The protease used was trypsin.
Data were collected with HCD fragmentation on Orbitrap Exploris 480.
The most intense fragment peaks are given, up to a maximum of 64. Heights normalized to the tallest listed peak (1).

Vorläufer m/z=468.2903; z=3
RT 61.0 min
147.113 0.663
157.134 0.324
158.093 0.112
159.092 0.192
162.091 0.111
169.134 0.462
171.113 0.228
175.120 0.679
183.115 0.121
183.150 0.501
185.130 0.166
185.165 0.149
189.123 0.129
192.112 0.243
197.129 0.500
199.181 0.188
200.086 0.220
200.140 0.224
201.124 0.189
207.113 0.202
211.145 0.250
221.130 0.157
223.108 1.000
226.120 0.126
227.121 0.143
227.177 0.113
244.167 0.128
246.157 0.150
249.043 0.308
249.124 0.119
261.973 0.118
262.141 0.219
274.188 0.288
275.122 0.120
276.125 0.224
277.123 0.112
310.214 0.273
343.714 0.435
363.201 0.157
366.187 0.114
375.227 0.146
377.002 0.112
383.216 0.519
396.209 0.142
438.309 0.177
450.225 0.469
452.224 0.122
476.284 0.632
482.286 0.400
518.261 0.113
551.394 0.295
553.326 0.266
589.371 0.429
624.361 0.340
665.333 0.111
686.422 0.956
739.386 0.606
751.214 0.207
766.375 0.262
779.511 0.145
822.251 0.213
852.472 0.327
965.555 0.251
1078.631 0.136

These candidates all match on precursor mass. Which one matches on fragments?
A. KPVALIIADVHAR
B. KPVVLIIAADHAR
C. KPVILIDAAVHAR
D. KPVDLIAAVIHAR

Answer: C
Compare the matched b and y ions: 6 for A, 5 for B, 14 for C and 6 for D.

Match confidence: 0.99
Fragment ions:
158.09 → y1-NH3
175.12 → y1
192.11 → y3++
211.15 → b4-NH3++
246.16 → y2
310.21 → PVI internal
366.19 → y3-NH3
383.22 → y3
438.31 → b4
482.29 → y4
551.39 → b5
553.33 → y5
624.36 → y6
739.39 → y7
779.51 → b7
852.47 → y8
965.56 → y9
1078.63 → y10